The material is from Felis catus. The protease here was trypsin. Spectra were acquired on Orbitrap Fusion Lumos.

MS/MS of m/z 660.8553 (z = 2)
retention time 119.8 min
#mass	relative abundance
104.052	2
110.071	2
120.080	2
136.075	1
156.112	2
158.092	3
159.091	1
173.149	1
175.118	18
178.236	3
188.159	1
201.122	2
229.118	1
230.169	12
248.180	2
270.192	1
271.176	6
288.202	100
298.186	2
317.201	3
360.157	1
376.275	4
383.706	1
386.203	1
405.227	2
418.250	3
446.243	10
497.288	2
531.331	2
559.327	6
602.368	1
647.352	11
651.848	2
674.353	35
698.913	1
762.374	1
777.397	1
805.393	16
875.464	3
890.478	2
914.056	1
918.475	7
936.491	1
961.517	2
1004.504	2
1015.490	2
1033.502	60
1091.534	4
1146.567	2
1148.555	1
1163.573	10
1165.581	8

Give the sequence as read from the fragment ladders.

The neutral mass of the precursor (m/z 660.8553, 2+) is 1319.696 Da.

We read the y series from the C-terminus, starting from water plus a proton (19.018):
y1 175.118: +156.100 = R
y2 288.202: +113.084 = L/I
y? 647.352: +359.150 = an unread stretch
y? 762.374: +115.022 = D
y? 875.464: +113.090 = L/I
y? 1004.504: +129.040 = E
From the last y ion to the intact peptide (MH+): 316.20 = S with the terminal +229.16

With a proton (1.007) as the starting point, the b ladder from the N-terminus reads:
b1 317.201: +316.194 = S with the terminal +229.16
b2 446.243: +129.042 = E
b3 559.327: +113.084 = L/I
b4 674.353: +115.026 = D
b5 805.393: +131.040 = M
b6 918.475: +113.082 = L/I
b7 1033.502: +115.027 = D
Remaining mass between the last b ion and MH+ - H2O: 269.19 = a gap that could be L/I + R

[+229.1629]-SELDMLDIR, calculated mass 1319.696 Da, is the peptide that was matched. The masses do not tell L from I, so that choice is not read from the ladders.

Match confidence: 0.99
Fragment annotation: 104.052 imm. M | 158.092 y1-NH3 | 175.118 y1 | 201.122 int. LD-CO | 229.118 int. LD | 230.169 whole tag | 270.192 y2-H2O | 271.176 y2-NH3 | 288.202 y2 | 317.201 b1 | 360.157 int. LDM | 386.203 y3-NH3 | 418.250 a2 | 446.243 b2 | 531.331 a3 | 559.327 b3 | 647.352 y5 | 651.848 p-H2O(2+) | 674.353 b4 | 762.374 y6 | 777.397 a5 | 805.393 b5 | 875.464 y7 | 890.478 a6 | 918.475 b6 | 1004.504 y8 | 1015.490 b7-H2O | 1033.502 b7